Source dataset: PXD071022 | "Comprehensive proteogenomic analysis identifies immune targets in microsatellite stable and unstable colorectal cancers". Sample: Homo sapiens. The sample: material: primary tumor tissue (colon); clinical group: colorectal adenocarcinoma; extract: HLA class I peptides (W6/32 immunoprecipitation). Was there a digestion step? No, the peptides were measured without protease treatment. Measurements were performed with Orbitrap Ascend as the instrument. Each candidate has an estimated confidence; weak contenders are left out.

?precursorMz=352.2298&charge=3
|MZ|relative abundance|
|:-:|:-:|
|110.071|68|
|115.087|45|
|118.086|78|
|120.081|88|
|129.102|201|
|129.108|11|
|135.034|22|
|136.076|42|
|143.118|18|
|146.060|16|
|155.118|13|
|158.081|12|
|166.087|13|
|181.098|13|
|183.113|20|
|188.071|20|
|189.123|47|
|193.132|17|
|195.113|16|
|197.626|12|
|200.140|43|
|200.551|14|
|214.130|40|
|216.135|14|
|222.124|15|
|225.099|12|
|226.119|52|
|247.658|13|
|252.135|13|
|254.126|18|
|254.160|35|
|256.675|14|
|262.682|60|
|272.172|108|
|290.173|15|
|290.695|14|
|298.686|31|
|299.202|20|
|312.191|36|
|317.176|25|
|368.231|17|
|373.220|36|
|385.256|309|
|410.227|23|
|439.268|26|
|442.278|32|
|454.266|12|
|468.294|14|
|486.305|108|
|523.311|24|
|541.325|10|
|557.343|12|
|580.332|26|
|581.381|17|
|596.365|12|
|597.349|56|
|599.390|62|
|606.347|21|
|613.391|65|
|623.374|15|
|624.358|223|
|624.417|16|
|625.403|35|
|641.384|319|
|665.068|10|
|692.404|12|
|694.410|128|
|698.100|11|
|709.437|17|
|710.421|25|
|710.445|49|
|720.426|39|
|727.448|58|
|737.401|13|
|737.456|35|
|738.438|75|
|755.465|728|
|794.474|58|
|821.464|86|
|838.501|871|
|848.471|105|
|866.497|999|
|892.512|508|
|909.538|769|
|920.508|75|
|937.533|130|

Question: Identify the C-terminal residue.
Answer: Leucine or isoleucine, L/I.

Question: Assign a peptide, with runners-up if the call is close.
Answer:
- KAKQLTPRI - 0.99

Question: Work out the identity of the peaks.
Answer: y3 385.26, y3++ 193.13, y4 486.31, y5 599.39, y6 727.45, b2 200.14, y3-NH3 368.23, y4-H2O 468.29, y5-H2O 581.38, y6-H2O 709.44, y6-NH3 710.42, b2-NH3 183.11, b4-NH3 439.27, int. LTP 312.19

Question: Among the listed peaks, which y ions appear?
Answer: y3, y4, y5 and y6.

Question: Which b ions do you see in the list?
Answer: b2.

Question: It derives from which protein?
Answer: Fermitin family homolog 3 (FERMT3, Q86UX7), residues 516 to 524.

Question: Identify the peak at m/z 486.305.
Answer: The ion y4 accounts for m/z 486.305: the last 4 residues (TPRI), charge 1+.